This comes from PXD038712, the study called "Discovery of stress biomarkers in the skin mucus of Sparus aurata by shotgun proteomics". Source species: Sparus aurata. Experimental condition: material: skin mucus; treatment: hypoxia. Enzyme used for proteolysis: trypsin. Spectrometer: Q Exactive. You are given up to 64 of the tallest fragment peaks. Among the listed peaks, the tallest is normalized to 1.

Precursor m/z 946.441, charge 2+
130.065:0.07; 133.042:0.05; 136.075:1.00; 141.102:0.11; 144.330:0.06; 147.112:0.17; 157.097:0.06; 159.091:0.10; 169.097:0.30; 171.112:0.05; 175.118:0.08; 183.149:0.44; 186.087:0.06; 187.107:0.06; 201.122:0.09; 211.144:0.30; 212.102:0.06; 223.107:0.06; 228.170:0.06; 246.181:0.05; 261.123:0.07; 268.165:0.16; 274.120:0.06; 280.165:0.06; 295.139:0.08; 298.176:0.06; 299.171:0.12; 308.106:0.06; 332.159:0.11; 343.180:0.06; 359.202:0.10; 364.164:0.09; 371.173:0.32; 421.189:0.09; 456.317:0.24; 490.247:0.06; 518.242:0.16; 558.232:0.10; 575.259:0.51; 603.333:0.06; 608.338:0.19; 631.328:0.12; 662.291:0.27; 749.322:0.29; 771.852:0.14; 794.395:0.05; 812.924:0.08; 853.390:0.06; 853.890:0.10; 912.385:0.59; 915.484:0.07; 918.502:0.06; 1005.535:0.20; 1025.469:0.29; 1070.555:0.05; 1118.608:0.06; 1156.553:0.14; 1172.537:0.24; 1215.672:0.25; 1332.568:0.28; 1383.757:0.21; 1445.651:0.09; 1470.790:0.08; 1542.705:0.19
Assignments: 147.112 = y1 | 364.164 = y3 | 575.259 = y5 | 662.291 = y6 | 749.322 = y7 | 912.385 = y8 | 1025.469 = y9 | 1172.537 = y10 | 1332.568 = y11 | 1445.651 = y12 | 1542.705 = y13 | 771.852 = y13++ | 853.390 = y14++ | 187.107 = b2 | 558.232 = y5-NH3 | 169.097 = b2-H2O | 332.159 = b3-H2O | 183.149 = int(PL-CO) | 211.144 = int(PL) | 212.102 = int(PN) | 261.123 = int(YP) | 274.120 = int(LC[Carbamidomethyl]) | 308.106 = int(C[Carbamidomethyl]F) | 371.173 = int(PLC[Carbamidomethyl]) | 421.189 = int(LC[Carbamidomethyl]F) | 518.242 = int(PLC[Carbamidomethyl]F) | 631.328 = int(PLC[Carbamidomethyl]FI) | 133.042 = C(cam) immonium | 136.075 = Y immonium | 853.890 = y14++ M+1
Match: VSYPLC[Carbamidomethyl]FIYSSPNGC[Carbamidomethyl]K
Posterior probability: 99%
Mods: carbamidomethylation on C6 and carbamidomethylation on C15 | Calculated mass: 1890.8644 Da | Intensity explained: 67% | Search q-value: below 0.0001 | Taxon: Sparus aurata | Observed mass: 1890.867 Da | Order not shown by the fragments: V1-S2, P12-N13, G14-C15
Likely also present: LGQLGQGSQTDAVLSPAPISYNGQPLVK (3+), giving 171.112 = b2 | 246.181 = y2 | 299.171 = b3 | 456.317 = y4 | 918.502 = y8 | 1005.535 = y9 | 1156.553 = b12 | 1215.672 = y11 | 1383.757 = y13 | 1470.790 = y14